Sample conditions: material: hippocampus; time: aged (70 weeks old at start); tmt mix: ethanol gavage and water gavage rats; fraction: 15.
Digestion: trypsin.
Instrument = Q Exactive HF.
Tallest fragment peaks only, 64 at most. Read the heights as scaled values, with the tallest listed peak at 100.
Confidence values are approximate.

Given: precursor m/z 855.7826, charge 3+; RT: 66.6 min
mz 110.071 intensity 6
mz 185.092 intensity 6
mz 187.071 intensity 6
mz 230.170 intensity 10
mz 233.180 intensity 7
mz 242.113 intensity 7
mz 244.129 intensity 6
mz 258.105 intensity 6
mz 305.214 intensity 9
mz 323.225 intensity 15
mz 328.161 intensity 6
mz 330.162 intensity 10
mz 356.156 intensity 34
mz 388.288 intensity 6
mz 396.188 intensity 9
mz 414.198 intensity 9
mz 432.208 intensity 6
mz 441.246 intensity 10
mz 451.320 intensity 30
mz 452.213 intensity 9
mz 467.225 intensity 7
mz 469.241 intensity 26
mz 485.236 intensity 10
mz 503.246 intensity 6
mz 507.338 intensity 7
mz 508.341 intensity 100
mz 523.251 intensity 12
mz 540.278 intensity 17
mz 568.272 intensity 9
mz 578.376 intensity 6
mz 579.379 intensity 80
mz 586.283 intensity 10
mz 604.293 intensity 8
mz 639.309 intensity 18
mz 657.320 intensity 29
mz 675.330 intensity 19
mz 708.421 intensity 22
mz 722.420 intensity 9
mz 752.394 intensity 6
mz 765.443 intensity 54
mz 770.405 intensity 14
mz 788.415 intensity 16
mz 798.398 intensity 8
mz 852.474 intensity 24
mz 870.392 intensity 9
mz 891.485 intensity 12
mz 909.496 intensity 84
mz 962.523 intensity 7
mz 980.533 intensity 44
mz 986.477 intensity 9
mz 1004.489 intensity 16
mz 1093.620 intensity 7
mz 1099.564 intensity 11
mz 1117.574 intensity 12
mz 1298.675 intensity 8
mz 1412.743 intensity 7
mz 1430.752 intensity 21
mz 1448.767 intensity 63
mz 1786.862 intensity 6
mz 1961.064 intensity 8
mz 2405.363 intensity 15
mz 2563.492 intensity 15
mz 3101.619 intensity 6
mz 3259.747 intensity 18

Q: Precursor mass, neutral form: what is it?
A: 2564.326 Da, obtained as 3 × (m/z − 1.00728).

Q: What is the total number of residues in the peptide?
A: 25 residues in total.

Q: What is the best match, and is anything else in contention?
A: SGVSTATAITDIPSGNLAGSGEAGK[TMTpro] - 0.99

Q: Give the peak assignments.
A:
* 451.320 = y(1) +K[TMTpro]
* 508.341 = y(2) +G
* 579.379 = y(3) +A
* 708.421 = y(4) +E
* 765.443 = y(5) +G
* 852.474 = y(6) +S
* 909.496 = y(7) +G
* 980.533 = y(8) +A
* 1093.620 = y(9) +L
* 1448.767 = y(13)
* 244.129 = b(3) +SGV
* 432.208 = b(5) +ST
* 503.246 = b(6) +A
* 604.293 = b(7) +T
* 675.330 = b(8) +A
* 788.415 = b(9) +I
* 1004.489 = b(11) +TD
* 1117.574 = b(12) +I
* 891.485 = y(7)-H2O
* 962.523 = y(8)-H2O
* 1430.752 = y(13)-H2O
* 414.198 = b(5)-H2O
* 485.236 = b(6)-H2O
* 586.283 = b(7)-H2O
* 657.320 = b(8)-H2O
* 770.405 = b(9)-H2O
* 986.477 = b(11)-H2O
* 1099.564 = b(12)-H2O
* 185.092 = internal PS
* 187.071 = internal GE
* 242.113 = internal PSG
* 356.156 = internal PSGN
* 469.241 = internal PSGNL
* 540.278 = internal PSGNLA
* 305.214 = whole tag

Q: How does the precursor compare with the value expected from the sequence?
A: m/z calculated: 855.7824. Resulting error: +0.2 ppm.

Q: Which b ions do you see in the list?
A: b3, b5, b6, b7, b8, b9, b11 and b12.